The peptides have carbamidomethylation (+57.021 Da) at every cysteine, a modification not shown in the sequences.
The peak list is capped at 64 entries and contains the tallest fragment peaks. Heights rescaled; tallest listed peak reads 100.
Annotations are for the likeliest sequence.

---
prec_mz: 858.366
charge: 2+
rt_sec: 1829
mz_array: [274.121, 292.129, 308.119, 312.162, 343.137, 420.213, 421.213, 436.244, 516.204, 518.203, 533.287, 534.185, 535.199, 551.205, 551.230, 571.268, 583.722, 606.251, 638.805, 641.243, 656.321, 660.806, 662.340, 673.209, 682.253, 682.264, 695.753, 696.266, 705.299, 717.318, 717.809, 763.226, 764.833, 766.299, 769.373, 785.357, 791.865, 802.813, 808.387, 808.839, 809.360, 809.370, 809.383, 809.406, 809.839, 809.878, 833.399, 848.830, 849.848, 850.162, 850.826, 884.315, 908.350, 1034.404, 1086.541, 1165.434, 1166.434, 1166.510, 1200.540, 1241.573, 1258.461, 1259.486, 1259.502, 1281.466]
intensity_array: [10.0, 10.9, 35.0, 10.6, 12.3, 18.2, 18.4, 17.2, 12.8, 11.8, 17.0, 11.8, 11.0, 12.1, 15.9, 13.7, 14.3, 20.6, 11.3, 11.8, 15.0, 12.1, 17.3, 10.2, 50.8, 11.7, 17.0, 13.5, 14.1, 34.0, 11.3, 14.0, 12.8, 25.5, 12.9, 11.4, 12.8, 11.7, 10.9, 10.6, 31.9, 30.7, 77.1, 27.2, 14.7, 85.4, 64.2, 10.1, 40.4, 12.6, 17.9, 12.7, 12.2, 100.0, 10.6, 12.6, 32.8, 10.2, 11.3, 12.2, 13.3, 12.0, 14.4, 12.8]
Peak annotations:
y4+	420.213
y5+ +I	533.287
y6+ +E	662.340
y8+ +GN	833.399
y11+ +S[Phospho]EE	1258.461
y13++ +CL	766.299
y13-H3PO4++	717.318
b7-H3PO4+	785.357
b10-H2O+	1165.434
p-H3PO4++	809.370
p-NH3++	849.848
Likeliest peptide: LACLS[Phospho]EEGNEIESGK
ID confidence: fairly confident
PTMs: phosphorylation on S5; Chemical formula: C66H111N18O31PS; Theoretical neutral mass: 1714.7121 Da; Explained intensity: 22%; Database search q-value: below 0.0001; Source protein: Exosome complex exonuclease RRP44 (DIS3, Q9Y2L1); Location: 211-225; Observed mass: 1714.717 Da; Order not fixed by the main ion series: L1-A2, C3-L4, S5-E7, G8-N9, E12-K15

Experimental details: Taxonomy: Homo sapiens. HEK293T cells expressing GFP-fused SRC kinase domain variants were compared with GFP-only control cells. Phosphopeptides were enriched and analysed by phosphoproteomics to study the effects of the variants. The sample: strain: HEK293T; material: cell lysate; extract: TiO2 phosphopeptide enrichment. Peptides were generated by digestion with trypsin.